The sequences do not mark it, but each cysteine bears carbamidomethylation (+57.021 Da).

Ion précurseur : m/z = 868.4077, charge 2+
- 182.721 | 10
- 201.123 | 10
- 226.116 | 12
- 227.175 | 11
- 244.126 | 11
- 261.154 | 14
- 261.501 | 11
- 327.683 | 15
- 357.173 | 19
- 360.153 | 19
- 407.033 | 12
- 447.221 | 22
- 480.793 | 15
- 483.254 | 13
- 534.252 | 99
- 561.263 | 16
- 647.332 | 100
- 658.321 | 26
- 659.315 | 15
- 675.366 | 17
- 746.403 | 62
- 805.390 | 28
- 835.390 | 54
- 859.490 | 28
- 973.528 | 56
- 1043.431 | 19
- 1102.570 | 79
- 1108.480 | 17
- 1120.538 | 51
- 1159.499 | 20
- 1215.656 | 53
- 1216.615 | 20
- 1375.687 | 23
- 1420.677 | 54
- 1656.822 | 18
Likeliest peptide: SGTNCLENLVISNGEK with an M+1 precursor, 60%; else SGTN(deam)CLENLVISNGEK, 25%
Either deamidation, or the instrument picked a heavier isotope.
Protein match: Brefeldin A-inhibited guanine nucleotide-exchange protein 2 (ARFGEF2, Q9Y6D5) | Location: 1446-1461 | Species: Homo sapiens | Measured neutral mass: 1734.801 Da (M+1 peak)
Fragment matches (best match): y4 at 447.22 | y5 at 534.25 | y6 at 647.33 | y7 at 746.40 | y8 at 859.49 | y9 at 973.53 | y10 at 1102.57 | y11 at 1215.66 | y12 at 1375.69 | b4 at 360.15 | IS internal at 201.12

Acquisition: In terms of species, the sample is from Homo sapiens. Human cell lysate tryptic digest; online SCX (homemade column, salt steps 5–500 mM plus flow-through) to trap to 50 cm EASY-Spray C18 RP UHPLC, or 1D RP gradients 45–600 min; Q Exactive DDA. The sample: material: cell lysate tryptic digest; method: 1D RP UHPLC-MS/MS, 600 min gradient. The peptides come from proteins digested with trypsin. Spectra were acquired by HCD fragmentation.